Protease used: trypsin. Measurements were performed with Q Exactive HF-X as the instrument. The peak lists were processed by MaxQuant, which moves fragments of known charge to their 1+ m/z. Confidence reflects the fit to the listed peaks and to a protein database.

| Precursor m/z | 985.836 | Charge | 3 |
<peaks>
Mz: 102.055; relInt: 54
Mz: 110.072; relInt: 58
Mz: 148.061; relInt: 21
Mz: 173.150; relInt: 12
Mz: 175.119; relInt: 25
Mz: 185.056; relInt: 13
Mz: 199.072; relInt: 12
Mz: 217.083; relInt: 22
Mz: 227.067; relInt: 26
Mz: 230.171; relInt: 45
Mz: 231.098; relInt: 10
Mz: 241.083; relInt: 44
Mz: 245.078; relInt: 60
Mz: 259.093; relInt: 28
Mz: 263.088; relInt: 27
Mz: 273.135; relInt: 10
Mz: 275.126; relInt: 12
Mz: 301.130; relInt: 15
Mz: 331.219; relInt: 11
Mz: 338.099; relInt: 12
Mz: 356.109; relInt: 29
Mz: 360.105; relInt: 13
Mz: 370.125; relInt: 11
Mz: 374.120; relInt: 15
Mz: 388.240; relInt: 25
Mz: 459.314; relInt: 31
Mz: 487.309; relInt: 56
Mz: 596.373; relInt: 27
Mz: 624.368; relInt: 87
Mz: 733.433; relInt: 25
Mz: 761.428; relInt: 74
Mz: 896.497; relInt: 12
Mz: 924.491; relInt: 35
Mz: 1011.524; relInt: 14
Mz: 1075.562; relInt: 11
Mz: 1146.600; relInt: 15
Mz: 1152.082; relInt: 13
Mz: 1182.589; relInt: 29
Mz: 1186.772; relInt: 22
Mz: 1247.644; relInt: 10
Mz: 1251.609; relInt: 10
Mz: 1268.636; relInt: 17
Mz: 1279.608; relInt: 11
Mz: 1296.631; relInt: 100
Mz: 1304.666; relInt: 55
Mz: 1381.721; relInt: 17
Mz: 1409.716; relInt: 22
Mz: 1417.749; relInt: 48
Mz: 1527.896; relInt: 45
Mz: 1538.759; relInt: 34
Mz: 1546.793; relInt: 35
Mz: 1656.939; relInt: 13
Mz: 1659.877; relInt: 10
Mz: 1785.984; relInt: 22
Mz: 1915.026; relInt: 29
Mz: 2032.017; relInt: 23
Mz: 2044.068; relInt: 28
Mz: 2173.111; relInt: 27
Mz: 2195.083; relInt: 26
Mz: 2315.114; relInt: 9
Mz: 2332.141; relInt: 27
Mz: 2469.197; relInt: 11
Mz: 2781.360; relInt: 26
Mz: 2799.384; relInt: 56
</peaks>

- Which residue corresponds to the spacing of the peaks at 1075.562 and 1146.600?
  The gap equals 71.038 and corresponds to alanine (A), which has a residue mass of 71.037.

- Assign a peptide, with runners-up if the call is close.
  - [TMT6plex]-TGVHHYSGNNIELGTAC[Carbamidomethyl]GK[TMT6plex]YYR | high, 99%

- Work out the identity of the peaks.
  b10 1296.631, b4 624.368, b5 761.428, immonium H 110.072, b3 487.309, y9 1304.666, immonium E 102.055, y10 1417.749, intact tag 230.171, b6 924.491, y11 1546.793, b12 1538.759, a3 459.314, b9 1182.589, a4 596.373, y18 2332.141, y17 2195.083, a5 733.433, y1 175.119, b2 388.240, y16 2032.017, b11 1409.716, a10 1268.636, a11 1381.721, internal HY 301.130, y7 1146.600, b7 1011.524, a6 896.497, internal HH 275.126, b1 331.219, b10-NH3 1279.608, y19 2469.197, y6 1075.562, internal HY-CO 273.135, y12 1659.877, y8 1247.644, y18-NH3 2315.114

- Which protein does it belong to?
  Large ribosomal subunit protein eL30 (RPL30, P62888), residues 69 to 90.